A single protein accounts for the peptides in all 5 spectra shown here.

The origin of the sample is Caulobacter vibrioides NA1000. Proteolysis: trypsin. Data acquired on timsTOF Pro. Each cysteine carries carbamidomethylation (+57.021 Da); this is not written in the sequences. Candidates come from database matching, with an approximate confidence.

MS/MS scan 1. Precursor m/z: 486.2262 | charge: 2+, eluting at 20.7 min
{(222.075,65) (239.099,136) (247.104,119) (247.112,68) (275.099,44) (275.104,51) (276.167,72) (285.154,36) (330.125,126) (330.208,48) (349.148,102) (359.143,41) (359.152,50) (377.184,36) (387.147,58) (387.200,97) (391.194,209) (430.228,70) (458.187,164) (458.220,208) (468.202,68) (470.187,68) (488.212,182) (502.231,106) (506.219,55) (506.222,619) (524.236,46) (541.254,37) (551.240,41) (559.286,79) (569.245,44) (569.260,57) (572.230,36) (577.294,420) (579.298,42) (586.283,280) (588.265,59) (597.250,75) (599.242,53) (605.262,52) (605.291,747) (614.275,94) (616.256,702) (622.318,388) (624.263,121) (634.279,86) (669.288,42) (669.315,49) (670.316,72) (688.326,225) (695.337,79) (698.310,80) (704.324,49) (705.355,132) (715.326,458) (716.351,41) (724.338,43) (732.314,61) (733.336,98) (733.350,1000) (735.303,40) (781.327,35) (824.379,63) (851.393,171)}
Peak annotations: y2 = 239.099, b2 = 276.167, y3-H2O = 349.148, internal KDD = 359.152, b3 = 391.194, internal DDVQ = 458.187, internal KDDV = 458.220, b4-H2O = 488.212, b4 = 506.222, a5 = 577.294, b5-NH3 = 588.265, b5 = 605.291, a6 = 705.355, b6 = 733.350, y7 = 824.379
Ranked matches:
#1 FKDDVQYG, 98%

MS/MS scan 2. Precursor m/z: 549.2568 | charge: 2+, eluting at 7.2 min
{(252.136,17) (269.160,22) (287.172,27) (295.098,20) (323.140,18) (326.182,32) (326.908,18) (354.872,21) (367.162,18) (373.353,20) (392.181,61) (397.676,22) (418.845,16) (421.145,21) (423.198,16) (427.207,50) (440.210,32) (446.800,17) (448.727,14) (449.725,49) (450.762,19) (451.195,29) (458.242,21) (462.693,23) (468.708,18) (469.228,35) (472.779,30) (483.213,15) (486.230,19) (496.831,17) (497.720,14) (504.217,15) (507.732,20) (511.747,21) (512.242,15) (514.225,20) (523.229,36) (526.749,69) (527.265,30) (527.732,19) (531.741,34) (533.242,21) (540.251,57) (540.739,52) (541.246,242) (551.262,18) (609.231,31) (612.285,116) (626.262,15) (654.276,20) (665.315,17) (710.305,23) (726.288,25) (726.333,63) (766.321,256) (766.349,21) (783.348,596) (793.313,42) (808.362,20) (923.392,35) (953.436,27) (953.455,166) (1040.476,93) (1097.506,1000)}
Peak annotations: y7²⁺ = 392.181, y3 = 427.207, y8-NH3²⁺ = 440.210, y8²⁺ = 448.727, b6 = 486.230, y10-H2O²⁺ = 511.747, y10-NH3²⁺ = 512.242, precursor-H2O²⁺ = 540.251, precursor-NH3²⁺ = 540.739, y4 = 541.246, y5 = 612.285, b8-NH3 = 654.276, y6 = 726.333, y7-NH3 = 766.321, y7 = 783.348, b9 = 808.362, b10 = 923.392, y9 = 953.455, y10 = 1040.476, precursor = 1097.506
Ranked matches:
#1 GSGIGNANHN(deam)R, 98%

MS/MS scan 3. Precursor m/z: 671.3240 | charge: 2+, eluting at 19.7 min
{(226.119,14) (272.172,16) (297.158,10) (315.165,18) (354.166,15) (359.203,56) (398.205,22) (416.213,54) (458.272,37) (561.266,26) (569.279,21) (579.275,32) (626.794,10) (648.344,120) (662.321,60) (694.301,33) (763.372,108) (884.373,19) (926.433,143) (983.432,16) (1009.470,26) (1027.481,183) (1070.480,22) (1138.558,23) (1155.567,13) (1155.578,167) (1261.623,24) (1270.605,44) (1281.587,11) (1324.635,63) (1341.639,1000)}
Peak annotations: y2 = 272.172, b3-H2O = 297.158, b3 = 315.165, y3 = 359.203, b4-H2O = 398.205, b4 = 416.213, y4 = 458.272, b5-H2O = 561.266, y9-H2O²⁺ = 569.279, b5 = 579.275, y10-H2O²⁺ = 626.794, y5 = 648.344, precursor-H2O²⁺ = 662.321, b6 = 694.301, y6 = 763.372, b7 = 884.373, y7 = 926.433, y8-H2O = 1009.470, y8 = 1027.481, b9 = 1070.480, y9-NH3 = 1138.558, y9 = 1155.578, y10 = 1270.605, precursor = 1341.639
Ranked matches:
#1 ADKTYDW(kyn)VSPR, 90%

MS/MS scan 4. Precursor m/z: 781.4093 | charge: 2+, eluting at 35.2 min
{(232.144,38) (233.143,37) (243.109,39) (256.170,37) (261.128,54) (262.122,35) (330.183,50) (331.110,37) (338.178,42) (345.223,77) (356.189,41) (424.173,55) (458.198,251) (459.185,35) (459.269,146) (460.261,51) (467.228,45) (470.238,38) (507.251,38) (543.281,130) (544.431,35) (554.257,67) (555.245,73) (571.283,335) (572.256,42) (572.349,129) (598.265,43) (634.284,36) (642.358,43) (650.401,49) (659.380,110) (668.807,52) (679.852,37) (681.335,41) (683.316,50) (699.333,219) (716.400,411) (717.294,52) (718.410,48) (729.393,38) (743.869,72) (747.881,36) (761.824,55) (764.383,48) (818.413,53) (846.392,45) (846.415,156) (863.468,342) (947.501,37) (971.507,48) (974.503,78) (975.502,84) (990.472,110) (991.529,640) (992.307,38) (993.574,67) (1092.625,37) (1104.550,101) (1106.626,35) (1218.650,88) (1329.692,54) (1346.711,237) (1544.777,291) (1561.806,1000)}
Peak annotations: y2 = 232.144, internal QN = 243.109, y3 = 345.223, internal QNI = 356.189, b4 = 458.198, y4 = 459.269, b5-NH3 = 554.257, b5 = 571.283, y5 = 572.349, y6-NH3 = 642.358, y6 = 659.380, b6-H2O = 681.335, b6 = 699.333, y7 = 716.400, a7 = 818.413, b7 = 846.415, y8 = 863.468, y9-NH3 = 974.503, y9-NH3 M+1 = 975.502, b9 = 990.472, y9 = 991.529, y11 = 1218.650, y12-NH3 = 1329.692, y12 = 1346.711, precursor = 1561.806
Ranked matches:
#1 SQQNIQFGSLNIGR, 99%

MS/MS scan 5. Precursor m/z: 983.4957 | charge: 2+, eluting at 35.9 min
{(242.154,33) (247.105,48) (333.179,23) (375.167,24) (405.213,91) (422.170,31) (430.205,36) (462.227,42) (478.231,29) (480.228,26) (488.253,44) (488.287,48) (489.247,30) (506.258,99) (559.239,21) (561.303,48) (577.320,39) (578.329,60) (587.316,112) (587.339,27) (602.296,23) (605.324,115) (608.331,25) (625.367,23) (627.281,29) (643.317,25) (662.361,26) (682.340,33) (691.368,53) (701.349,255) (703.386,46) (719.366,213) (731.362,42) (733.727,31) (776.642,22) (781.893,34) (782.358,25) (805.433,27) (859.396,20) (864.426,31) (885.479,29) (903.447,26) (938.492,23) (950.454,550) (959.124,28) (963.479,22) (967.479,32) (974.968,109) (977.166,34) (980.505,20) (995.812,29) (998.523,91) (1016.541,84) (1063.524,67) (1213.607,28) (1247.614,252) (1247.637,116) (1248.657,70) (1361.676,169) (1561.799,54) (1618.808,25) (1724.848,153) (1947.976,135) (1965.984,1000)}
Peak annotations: b2 = 242.154, y3 = 333.179, b3 = 405.213, internal YTVN = 478.231, b4-H2O = 488.253, b4 = 506.258, b5-H2O = 587.316, b5 = 605.324, b6-H2O = 701.349, b6 = 719.366, y7 = 782.358, b8 = 903.447, y9 = 950.454, precursor-NH3²⁺ = 974.968, b9-H2O = 998.523, b9 = 1016.541, y10 = 1063.524, y12 = 1247.637, y13 = 1361.676, y15 = 1561.799, y16 = 1724.848, precursor = 1965.984
Ranked matches:
#1 LQYTVNPSIPASTFNADK, 99%

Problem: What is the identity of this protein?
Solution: TonB dependent receptor (CCNA_03615, A0A0H3CDK2).

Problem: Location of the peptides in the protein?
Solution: GSGIGNANHNR (108-118), SQQNIQFGSLNIGR (226-239), ADKTYDWVSPR (435-445), LQYTVNPSIPASTFNADK (519-536), FKDDVQYG (567-574).

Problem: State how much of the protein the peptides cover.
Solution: Of 686 residues, they cover 62 (9%).